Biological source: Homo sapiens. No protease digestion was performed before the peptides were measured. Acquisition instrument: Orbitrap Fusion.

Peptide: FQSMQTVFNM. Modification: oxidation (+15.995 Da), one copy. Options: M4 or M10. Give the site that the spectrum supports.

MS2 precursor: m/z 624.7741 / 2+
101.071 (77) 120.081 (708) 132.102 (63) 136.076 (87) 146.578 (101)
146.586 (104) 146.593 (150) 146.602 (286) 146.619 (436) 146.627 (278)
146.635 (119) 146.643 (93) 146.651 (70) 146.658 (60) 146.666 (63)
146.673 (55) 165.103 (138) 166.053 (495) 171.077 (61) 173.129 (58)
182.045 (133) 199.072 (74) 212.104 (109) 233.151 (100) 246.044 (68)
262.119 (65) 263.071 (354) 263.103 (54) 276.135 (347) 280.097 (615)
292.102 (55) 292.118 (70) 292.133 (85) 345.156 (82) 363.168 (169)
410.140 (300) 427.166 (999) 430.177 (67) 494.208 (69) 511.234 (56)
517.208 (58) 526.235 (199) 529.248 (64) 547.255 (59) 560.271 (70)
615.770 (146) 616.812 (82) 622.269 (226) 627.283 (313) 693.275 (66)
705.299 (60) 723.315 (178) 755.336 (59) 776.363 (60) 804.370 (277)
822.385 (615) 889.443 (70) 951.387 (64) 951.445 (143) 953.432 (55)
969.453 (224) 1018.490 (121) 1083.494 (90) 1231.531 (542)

Compatible with y2 at 280.097, y3 at 427.166 and b7 at 822.385: M10. Not compatible: M4. So it is M10: FQSMQTVFNM[Oxidation].

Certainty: almost certain, 99%
Peak annotations: 427.166 is y3, 120.081 is Imm-F, 280.097 is y2, 822.385 is b7, 166.053 is y1, 263.071 is y2-NH3, 276.135 is b2, 627.283 is y5, 410.140 is y3-NH3, 804.370 is b7-H2O, 622.269 is b5, 969.453 is b8, 526.235 is y4, 723.315 is b6, 363.168 is b3, 615.770 is precursor-H2O++, 951.445 is b8-H2O, 1083.494 is b9, 345.156 is b3-H2O, 101.071 is Imm-Q, 494.208 is b4, 262.119 is FN internal, 705.299 is b6-H2O, 755.336 is y6